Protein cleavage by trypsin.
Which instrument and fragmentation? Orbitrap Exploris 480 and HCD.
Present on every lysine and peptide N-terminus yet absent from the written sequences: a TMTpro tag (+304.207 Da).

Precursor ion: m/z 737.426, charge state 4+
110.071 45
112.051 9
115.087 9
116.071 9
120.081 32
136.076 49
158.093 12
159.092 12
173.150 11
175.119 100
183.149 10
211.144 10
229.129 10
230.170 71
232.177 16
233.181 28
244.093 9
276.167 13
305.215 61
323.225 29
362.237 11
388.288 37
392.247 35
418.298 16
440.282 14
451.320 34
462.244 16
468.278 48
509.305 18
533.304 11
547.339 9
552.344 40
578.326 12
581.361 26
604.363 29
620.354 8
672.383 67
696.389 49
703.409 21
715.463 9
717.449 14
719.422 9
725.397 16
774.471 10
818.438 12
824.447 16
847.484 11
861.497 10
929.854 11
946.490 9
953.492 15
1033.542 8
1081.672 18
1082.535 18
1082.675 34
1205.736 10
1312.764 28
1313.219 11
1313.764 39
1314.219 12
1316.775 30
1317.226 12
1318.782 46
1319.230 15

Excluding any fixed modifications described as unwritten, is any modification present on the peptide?
No.

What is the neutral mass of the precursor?
The expression (m/z − 1.00728) × 4 evaluates to 2945.675 Da.

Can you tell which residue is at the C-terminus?
R = arginine.

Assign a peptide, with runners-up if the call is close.
YIDQEELNKTKPIWTR
Chance of being right: 0.99
Alternatives: none found

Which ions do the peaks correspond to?
136.076,imm(Y)
158.093,y1-NH3
159.092,imm(W)
175.119,y1
276.167,y2
305.215,whole tag
440.282,a1
462.244,y3
468.278,b1
581.361,b2
672.383,y5
696.389,b3
824.447,b4
953.492,b5
1082.535,b6
1205.736,y7